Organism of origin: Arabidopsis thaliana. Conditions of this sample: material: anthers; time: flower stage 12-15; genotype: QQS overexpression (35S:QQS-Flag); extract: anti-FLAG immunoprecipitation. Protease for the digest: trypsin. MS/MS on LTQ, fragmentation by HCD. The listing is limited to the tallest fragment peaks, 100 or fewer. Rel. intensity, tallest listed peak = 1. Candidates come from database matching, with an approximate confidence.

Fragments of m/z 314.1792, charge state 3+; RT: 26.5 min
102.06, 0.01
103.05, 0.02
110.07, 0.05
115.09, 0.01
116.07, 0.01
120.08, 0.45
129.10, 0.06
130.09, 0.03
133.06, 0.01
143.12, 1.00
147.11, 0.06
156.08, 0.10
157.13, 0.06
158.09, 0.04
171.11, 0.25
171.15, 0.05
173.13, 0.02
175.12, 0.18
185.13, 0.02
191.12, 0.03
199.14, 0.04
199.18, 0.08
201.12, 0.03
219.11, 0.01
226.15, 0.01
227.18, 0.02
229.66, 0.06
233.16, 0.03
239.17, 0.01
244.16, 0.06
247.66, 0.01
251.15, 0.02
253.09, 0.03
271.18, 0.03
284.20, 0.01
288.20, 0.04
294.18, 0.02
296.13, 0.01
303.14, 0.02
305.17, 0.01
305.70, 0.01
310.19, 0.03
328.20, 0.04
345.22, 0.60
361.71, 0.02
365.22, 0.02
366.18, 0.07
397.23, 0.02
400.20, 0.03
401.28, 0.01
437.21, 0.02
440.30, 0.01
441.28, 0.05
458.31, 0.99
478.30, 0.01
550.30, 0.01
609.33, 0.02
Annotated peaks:
- 147.11: y1 +K
- 244.16: y2 +P
- 247.66: y4^2 +HI
- 609.33: y5 +D
- 305.17: y5^2
- 361.71: y6^2 +L
- 397.23: y7^2 +A
- 219.11: b2 +FA
- 129.10: y1-H2O
- 130.09: y1-NH3
- 226.15: y2-H2O
- 191.12: a2
- 110.07: immonium H
- 120.08: immonium F
Best match: FALDHIPK [near certain, 99%]
Mods: none | Theoretical neutral mass: 939.5178 Da | Precursor error: -2.2 ppm | Cleavages seen: 6 of 7 | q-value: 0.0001 | Measured neutral mass: 939.516 Da | Order not fixed by the main ion series: H5-I6